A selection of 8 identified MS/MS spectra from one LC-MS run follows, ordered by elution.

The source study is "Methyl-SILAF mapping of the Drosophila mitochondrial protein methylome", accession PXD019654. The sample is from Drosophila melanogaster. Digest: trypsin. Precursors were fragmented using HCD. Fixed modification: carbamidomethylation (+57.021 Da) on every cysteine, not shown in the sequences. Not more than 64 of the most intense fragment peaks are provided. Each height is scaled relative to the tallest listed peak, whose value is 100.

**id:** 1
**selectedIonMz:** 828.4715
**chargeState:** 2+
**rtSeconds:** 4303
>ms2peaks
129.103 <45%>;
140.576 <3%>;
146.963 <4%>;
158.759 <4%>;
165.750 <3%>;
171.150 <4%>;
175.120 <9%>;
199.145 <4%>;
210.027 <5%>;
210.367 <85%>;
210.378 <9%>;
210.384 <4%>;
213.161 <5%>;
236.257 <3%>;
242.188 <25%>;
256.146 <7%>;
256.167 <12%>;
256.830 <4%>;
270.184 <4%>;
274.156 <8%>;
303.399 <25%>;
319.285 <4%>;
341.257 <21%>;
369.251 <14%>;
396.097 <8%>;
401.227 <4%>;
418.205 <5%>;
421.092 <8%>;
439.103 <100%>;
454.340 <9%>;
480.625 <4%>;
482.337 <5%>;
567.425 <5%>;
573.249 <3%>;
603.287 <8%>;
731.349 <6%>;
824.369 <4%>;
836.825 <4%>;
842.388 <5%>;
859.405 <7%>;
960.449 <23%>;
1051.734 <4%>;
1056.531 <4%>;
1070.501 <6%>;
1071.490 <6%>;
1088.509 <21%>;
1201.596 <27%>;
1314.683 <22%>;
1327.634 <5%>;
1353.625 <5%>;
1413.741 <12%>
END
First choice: IKVLLQTQQGQGGER via the M+1 peak
ID confidence: confident, 99%
Monoisotopic mass: 1653.9162 Da | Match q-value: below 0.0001
Fragment ions:
* 175.12 = y1
* 242.19 = b2
* 341.26 = b3
* 418.21 = y4
* 454.34 = b4
* 567.43 = b5
* 603.29 = y6
* 731.35 = y7
* 842.39 = y8-NH3
* 859.41 = y8
* 960.45 = y9
* 1070.50 = y10-H2O
* 1071.49 = y10-NH3
* 1088.51 = y10
* 1201.60 = y11
* 1314.68 = y12
* 1413.74 = y13

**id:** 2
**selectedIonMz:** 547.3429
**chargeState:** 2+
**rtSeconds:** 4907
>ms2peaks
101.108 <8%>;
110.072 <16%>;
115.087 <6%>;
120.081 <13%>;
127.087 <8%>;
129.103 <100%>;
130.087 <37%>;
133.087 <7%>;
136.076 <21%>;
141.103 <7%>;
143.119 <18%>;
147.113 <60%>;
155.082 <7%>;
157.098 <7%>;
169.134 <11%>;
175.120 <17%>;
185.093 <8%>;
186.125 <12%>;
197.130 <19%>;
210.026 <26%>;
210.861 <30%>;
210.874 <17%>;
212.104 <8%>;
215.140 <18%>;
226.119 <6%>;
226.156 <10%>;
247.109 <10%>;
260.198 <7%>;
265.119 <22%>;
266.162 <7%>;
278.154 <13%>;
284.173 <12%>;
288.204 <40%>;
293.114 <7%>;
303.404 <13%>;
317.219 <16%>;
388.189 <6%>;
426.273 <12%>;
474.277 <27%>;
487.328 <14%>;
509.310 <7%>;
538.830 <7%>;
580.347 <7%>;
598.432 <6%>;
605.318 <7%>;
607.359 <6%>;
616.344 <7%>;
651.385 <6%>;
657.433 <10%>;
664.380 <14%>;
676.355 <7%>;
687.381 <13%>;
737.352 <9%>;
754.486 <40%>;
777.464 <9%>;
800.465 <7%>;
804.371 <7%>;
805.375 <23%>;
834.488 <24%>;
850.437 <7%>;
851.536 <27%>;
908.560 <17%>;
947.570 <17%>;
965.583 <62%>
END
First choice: KGGPPGLGIGLK
ID confidence: confident, 99%
Monoisotopic mass: 1092.6655 Da | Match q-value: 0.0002
Fragment ions:
* 101.11 = a1
* 129.10 = y1-H2O
* 130.09 = y1-NH3
* 147.11 = y1
* 186.13 = b2
* 212.10 = internal-GGP
* 226.12 = b3-NH3
* 260.20 = y2
* 317.22 = y3
* 426.27 = y9++
* 487.33 = y5
* 538.83 = precursor-NH3++
* 607.36 = b7
* 657.43 = y7
* 664.38 = b8
* 754.49 = y8
* 777.46 = b9
* 834.49 = b10
* 851.54 = y9
* 908.56 = y10
* 947.57 = b11
* 965.58 = y11

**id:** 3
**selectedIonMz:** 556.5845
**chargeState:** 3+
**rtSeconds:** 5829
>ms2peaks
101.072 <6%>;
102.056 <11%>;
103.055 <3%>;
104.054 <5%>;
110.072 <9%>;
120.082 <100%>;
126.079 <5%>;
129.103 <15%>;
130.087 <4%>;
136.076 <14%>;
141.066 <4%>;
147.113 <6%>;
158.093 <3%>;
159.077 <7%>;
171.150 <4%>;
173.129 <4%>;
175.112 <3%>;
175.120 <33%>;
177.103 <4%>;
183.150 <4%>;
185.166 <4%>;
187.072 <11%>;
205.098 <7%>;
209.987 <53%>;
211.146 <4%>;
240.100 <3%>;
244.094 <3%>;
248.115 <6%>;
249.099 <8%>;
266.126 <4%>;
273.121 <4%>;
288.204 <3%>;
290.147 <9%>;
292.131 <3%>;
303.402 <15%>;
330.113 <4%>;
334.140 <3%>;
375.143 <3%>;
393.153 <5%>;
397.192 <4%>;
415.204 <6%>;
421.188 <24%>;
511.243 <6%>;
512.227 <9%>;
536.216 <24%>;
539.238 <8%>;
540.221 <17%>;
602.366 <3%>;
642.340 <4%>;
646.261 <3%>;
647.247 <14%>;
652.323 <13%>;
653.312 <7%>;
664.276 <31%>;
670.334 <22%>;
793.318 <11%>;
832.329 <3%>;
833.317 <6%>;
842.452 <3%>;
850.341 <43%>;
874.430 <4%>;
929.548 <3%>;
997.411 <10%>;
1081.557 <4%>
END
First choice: QHSGFLFGEQDMDR via the M+1 peak
ID confidence: confident, 99%
Monoisotopic mass: 1665.7206 Da | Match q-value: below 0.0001
Fragment ions:
* 101.07 = a1
* 102.06 = imm E
* 104.05 = imm M
* 110.07 = imm H
* 120.08 = imm F
* 158.09 = y1-NH3
* 159.08 = internal-GE-CO
* 175.12 = y1
* 177.10 = internal-GF-CO
* 187.07 = internal-GE
* 205.10 = internal-GF
* 244.09 = internal-QD
* 248.12 = b2-H2O
* 249.10 = b2-NH3
* 266.13 = b2
* 273.12 = y2-NH3
* 290.15 = y2
* 292.13 = internal-SGF
* 334.14 = internal-FGE
* 393.15 = b4-NH3
* 421.19 = y3
* 536.22 = y4
* 539.24 = b5-H2O
* 540.22 = b5-NH3
* 642.34 = a6
* 646.26 = y5-H2O
* 647.25 = y5-NH3
* 652.32 = b6-H2O
* 653.31 = b6-NH3
* 664.28 = y5
* 670.33 = b6
* 793.32 = y6
* 832.33 = y7-H2O
* 833.32 = y7-NH3
* 850.34 = y7
* 874.43 = b8
* 997.41 = y8

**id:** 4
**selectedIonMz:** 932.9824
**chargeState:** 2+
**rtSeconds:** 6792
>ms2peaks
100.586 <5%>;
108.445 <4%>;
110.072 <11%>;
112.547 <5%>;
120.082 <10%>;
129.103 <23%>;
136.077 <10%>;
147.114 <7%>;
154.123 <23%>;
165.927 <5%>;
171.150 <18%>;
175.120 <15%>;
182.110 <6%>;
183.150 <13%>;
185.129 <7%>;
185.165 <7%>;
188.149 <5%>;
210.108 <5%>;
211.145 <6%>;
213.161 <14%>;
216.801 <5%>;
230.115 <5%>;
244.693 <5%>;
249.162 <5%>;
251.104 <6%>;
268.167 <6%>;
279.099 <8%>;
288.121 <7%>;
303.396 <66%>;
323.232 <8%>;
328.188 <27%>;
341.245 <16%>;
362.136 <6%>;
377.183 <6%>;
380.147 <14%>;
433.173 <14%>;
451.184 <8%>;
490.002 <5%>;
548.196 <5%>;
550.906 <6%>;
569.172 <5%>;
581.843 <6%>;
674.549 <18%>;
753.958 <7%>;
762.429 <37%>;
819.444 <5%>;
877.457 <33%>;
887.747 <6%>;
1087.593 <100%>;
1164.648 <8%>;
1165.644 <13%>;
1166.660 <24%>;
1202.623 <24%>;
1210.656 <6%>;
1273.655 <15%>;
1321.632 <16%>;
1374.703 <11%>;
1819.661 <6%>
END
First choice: IVDYTADPIN(+0.98)GFNAVVR
ID confidence: confident, 99%
Monoisotopic mass: 1863.9367 Da | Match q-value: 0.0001
Fragment ions:
* 120.08 = imm F
* 136.08 = imm Y
* 175.12 = y1
* 185.17 = a2
* 213.16 = b2
* 288.12 = internal-TAD
* 328.19 = b3
* 362.14 = internal-DYT-H2O
* 380.15 = internal-DYT
* 451.18 = internal-DYTA
* 762.43 = y7
* 877.46 = y8
* 1087.59 = y10
* 1202.62 = y11
* 1273.66 = y12
* 1374.70 = y13

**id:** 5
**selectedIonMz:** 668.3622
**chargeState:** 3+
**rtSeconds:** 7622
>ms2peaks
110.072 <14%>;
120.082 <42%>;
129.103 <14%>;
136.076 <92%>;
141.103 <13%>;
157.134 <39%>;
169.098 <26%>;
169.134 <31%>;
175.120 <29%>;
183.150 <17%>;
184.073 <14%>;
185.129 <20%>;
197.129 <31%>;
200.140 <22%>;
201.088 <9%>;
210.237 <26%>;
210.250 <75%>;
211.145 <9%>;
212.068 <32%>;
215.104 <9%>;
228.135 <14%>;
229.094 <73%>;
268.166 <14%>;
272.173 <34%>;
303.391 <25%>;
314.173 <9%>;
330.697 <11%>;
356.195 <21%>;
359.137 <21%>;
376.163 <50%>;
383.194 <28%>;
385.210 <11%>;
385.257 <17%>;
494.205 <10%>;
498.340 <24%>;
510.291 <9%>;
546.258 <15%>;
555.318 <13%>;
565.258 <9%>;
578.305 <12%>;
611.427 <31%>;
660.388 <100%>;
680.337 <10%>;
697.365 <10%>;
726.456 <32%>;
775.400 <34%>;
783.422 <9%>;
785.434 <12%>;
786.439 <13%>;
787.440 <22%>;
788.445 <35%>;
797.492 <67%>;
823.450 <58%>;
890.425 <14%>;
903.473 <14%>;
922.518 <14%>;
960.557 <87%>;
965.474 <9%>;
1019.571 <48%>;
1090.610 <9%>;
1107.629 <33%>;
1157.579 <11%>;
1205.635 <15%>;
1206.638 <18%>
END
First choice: NLQLNNVDAPVYPQFLR via the M+2 peak
ID confidence: confident, 99%
Monoisotopic mass: 2000.0480 Da | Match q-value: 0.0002
Fragment ions:
* 120.08 = imm F
* 136.08 = imm Y
* 175.12 = y1
* 200.14 = a2
* 228.14 = b2
* 268.17 = internal-APV
* 330.70 = y5++
* 356.20 = b3
* 383.19 = internal-VDAP
* 510.29 = y8++
* 660.39 = y5
* 680.34 = b6-NH3
* 697.37 = b6
* 823.45 = y6
* 922.52 = y7
* 965.47 = b9-NH3
* 1019.57 = y8
* 1090.61 = y9
* 1205.64 = y10
* 1206.64 = y10 isotope

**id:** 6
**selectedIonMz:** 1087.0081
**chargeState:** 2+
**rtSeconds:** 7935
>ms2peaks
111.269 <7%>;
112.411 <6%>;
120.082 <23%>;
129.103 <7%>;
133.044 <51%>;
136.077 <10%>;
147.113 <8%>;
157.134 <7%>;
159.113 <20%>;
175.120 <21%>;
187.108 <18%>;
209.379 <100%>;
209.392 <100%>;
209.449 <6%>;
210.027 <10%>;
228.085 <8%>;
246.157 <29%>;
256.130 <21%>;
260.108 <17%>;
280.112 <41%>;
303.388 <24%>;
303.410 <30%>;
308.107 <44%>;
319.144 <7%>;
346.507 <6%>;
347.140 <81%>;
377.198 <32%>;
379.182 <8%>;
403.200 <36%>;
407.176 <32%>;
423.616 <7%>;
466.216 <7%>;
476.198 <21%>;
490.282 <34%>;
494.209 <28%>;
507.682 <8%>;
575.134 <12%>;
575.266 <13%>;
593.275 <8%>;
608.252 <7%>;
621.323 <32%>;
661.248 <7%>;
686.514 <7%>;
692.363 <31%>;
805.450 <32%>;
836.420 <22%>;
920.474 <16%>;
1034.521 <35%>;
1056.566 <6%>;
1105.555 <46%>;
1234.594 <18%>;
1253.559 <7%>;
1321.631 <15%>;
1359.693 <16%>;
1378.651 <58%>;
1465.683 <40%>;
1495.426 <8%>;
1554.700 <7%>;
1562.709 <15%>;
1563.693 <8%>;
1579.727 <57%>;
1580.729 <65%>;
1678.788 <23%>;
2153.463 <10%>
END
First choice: SVCFVNSGSEANDLAMLMAR via the M+1 peak
ID confidence: confident, 99%
Monoisotopic mass: 2170.9809 Da | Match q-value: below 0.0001
Fragment ions:
* 120.08 = imm F
* 133.04 = imm C(cam)
* 159.11 = a2
* 175.12 = y1
* 187.11 = b2
* 246.16 = y2
* 260.11 = internal-VC
* 280.11 = internal-CF-CO
* 308.11 = internal-CF
* 319.14 = a3
* 347.14 = b3
* 377.20 = y3
* 407.18 = internal-VCF
* 466.22 = a4
* 476.20 = b4-H2O
* 490.28 = y4
* 494.21 = b4
* 575.27 = b5-H2O
* 593.28 = b5
* 621.32 = y5
* 692.36 = y6
* 805.45 = y7
* 920.47 = y8
* 1034.52 = y9
* 1105.56 = y10
* 1234.59 = y11
* 1321.63 = y12
* 1378.65 = y13
* 1465.68 = y14
* 1562.71 = y15-NH3
* 1579.73 = y15
* 1580.73 = y15 isotope
* 1678.79 = y16

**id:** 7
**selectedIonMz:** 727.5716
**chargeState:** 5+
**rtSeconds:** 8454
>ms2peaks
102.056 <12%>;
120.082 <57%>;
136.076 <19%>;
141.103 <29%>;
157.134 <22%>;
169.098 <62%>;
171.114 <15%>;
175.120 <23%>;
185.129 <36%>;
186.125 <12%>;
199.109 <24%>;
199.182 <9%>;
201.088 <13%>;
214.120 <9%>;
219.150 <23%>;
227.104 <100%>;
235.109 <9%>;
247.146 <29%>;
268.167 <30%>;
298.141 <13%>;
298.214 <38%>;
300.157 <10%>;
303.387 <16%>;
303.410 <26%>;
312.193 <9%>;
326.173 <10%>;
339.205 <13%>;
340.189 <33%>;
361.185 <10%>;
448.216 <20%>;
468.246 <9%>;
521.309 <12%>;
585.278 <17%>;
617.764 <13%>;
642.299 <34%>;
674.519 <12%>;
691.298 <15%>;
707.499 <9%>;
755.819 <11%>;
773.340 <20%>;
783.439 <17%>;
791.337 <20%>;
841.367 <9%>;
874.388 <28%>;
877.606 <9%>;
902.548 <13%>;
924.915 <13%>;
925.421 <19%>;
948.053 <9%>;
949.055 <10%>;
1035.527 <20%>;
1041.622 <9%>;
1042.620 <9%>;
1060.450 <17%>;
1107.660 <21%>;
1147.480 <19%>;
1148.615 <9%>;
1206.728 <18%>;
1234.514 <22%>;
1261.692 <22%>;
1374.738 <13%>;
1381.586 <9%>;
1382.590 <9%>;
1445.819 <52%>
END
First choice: LALLSTFRPDFLAPELPAVAEFSSGETMGHSADR via the M+1 peak
ID confidence: confident, 99%
Monoisotopic mass: 3631.7981 Da | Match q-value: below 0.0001
Fragment ions:
* 102.06 = imm E
* 120.08 = imm F
* 141.10 = internal-AP-CO
* 157.13 = a2
* 169.10 = internal-AP
* 171.11 = internal-AV
* 175.12 = y1
* 185.13 = b2
* 199.11 = internal-PE-CO
* 201.09 = internal-AE
* 227.10 = internal-PE
* 235.11 = internal-FS
* 268.17 = internal-PAV
* 298.14 = internal-APE
* 298.21 = b3
* 300.16 = internal-VAE
* 339.21 = internal-PAVA
* 340.19 = internal-PEL
* 361.19 = y3
* 448.22 = y4
* 468.25 = internal-PAVAE
* 585.28 = y5
* 617.76 = y12++
* 642.30 = y6
* 691.30 = y13++
* 755.82 = y14++
* 773.34 = y7
* 791.34 = y15++
* 874.39 = y8
* 902.55 = b8
* 924.92 = y18++
* 925.42 = y18++ isotope
* 1060.45 = y10
* 1147.48 = y11
* 1234.51 = y12
* 1261.69 = b11
* 1381.59 = y13
* 1382.59 = y13 isotope
* 1445.82 = b13

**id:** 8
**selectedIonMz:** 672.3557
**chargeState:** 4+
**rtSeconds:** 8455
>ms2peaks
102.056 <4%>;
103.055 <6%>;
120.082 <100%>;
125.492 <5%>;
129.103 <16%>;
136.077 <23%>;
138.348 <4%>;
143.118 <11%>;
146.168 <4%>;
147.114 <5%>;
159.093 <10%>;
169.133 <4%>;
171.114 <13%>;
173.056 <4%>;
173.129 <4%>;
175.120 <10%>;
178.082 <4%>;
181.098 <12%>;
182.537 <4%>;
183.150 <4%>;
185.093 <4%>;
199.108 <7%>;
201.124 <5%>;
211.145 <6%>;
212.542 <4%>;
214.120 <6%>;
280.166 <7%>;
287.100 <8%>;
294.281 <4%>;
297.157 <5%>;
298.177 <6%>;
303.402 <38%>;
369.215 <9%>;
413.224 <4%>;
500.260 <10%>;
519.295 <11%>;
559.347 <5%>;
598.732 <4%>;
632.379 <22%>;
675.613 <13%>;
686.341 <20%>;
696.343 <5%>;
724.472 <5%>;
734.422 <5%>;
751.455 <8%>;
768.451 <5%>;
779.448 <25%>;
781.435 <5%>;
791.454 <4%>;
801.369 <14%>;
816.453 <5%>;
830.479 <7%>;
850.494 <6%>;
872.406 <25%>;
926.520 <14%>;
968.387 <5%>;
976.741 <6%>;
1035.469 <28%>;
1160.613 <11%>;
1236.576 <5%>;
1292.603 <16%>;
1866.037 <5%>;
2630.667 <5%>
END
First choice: KYGAVIFFPTVAVGSIYADWSHTR via the M+1 peak
ID confidence: confident, 99%
Monoisotopic mass: 2684.3751 Da | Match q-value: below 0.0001
Fragment ions:
* 120.08 = imm F
* 136.08 = imm Y
* 143.12 = internal-AV-CO
* 159.09 = imm W
* 171.11 = internal-AV
* 173.13 = internal-TV-CO
* 175.12 = y1
* 181.10 = internal-PT-H2O
* 199.11 = internal-PT
* 201.12 = internal-TV
* 280.17 = internal-PTV-H2O
* 298.18 = internal-PTV
* 369.22 = internal-PTVA
* 413.22 = y3
* 500.26 = y4
* 519.30 = b5
* 632.38 = b6
* 686.34 = y5
* 696.34 = y12++
* 751.46 = a7
* 779.45 = b7
* 801.37 = y6
* 872.41 = y7
* 926.52 = b8
* 1035.47 = y8
* 1292.60 = y11